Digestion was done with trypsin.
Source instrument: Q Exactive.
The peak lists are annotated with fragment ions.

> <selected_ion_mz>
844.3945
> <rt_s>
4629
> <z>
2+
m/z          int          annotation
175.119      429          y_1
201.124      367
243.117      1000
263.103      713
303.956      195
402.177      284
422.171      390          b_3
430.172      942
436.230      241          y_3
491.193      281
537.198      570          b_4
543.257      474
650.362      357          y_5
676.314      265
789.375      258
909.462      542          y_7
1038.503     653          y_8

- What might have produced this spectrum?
  (-17.03)-QYFDIEC(+57.02)VTLNFR
Confidence: firm, 99%

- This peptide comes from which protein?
  Serpin family A member 10 (SERPINA10, A0A5F5Q4D2), residues 216 to 228.

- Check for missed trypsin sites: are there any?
  None.

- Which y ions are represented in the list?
  y1, y3, y5, y7 and y8.

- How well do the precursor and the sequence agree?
  The expected m/z is 844.3929, making the error +1.9 ppm.